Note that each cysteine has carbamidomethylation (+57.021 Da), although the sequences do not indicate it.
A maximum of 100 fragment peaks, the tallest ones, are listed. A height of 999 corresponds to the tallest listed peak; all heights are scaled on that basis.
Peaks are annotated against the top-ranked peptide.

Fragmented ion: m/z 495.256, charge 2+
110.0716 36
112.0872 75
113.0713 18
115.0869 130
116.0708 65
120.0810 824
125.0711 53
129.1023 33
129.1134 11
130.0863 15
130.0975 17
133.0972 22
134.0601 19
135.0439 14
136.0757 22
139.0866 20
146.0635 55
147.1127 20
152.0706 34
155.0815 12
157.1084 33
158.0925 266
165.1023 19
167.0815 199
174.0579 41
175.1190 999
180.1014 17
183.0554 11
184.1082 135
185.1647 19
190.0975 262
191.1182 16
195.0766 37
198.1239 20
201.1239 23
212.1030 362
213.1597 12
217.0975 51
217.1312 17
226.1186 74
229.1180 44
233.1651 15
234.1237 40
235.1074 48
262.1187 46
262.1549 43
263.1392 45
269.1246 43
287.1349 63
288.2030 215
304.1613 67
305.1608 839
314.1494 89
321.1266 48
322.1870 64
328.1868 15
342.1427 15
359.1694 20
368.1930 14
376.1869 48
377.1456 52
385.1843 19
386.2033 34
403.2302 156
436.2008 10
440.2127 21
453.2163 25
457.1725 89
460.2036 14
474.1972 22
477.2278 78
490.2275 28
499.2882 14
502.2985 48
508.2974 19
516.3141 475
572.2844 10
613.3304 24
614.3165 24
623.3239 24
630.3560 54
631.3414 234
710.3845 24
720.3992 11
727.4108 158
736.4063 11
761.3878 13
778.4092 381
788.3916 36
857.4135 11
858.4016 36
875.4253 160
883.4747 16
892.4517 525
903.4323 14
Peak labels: 112.0872 R-NH3 immonium | 120.0810 F immonium | 129.1134 R immonium | 157.1084 y1-H2O+ | 158.0925 y1-NH3+ | 175.1190 y1+ | 184.1082 a2+ | 185.1647 LV-CO internal | 195.0766 b2-NH3+ | 201.1239 DL-CO internal | 212.1030 b2+ | 213.1597 LV internal | 229.1180 DL internal | 234.1237 NF-CO internal | 262.1187 NF internal | 287.1349 y2-NH3+ | 304.1613 y2+ | 328.1868 DLV internal | 342.1427 b3-NH3+ | 359.1694 b3+ | 376.1869 FDL internal | 377.1456 NFD internal | 386.2033 y3-NH3+ | 403.2302 y3+ | 457.1725 b4-NH3+ | 474.1972 b4+ | 490.2275 NFDL internal | 499.2882 y4-NH3+ | 516.3141 y4+ | 613.3304 y5-H2O+ | 614.3165 y5-NH3+ | 631.3414 y5+ | 761.3878 y6-NH3+ | 778.4092 y6+ | 875.4253 y7-NH3+ | 892.4517 y7+
Candidates, best first: {"PNFDLVER": "99%"}
Modified residues: none; Formula: C44H68N12O14; Calculated mass: 988.4978 Da; Matched intensity: 61%; Stretches of unproven order: none

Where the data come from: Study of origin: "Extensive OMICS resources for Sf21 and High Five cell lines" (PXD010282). The study's record names Spodoptera frugiperda and Trichoplusia ni. Sample conditions: strain: Sf21; material: cells; extract: tryptic peptides, high pH reversed-phase prefractionated; method: MaxQuant Andromeda peak list, HCD FTMS. Proteins were cut into peptides with trypsin. Charge deconvolution was applied to those fragments whose charge was readable.